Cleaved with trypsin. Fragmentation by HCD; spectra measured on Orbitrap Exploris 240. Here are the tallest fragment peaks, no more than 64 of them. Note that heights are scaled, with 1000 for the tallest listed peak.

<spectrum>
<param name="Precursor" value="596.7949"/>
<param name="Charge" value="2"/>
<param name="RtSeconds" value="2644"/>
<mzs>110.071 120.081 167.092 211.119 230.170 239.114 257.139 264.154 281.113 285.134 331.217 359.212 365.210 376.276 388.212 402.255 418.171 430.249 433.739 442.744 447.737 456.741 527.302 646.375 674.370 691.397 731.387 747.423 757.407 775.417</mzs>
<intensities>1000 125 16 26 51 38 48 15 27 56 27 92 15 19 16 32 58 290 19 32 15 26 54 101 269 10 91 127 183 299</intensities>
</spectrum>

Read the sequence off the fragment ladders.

Taking the precursor at m/z 596.7949 with its charge of 2+, we get a neutral mass of 1191.575 Da.

Take a proton (1.007) as the start and read the b series from the N-terminus:
b1 359.212: +358.205 = E with the terminal +229.16
b2 430.249: +71.037 = A
b3 527.302: +97.053 = P
b4 674.370: +147.068 = F
b5 775.417: +101.047 = T
The last b ion falls 399.15 short of MH+ minus water, which corresponds to unidentified residues

Sequence with mass gaps: [TMT6plex]-EAPFT(399.15 Da).

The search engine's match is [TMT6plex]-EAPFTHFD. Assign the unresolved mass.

399.15: HFD, 399.154 by calculation
Calculated mass 1191.576 Da; observed 1191.575 Da.

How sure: 99%
Annotated peaks:
- imm. H, 110.071
- imm. F, 120.081
- int TH-CO, 211.119
- whole tag, 230.170
- int TH, 239.114
- int HF-CO, 257.139
- y2, 281.113
- int HF, 285.134
- a1, 331.217
- b1, 359.212
- a2, 402.255
- y3, 418.171
- b2, 430.249
- b6-H2O(2+), 447.737
- b6(2+), 456.741
- b3, 527.302
- a4, 646.375
- b4, 674.370
- a5, 747.423
- b5-H2O, 757.407
- b5, 775.417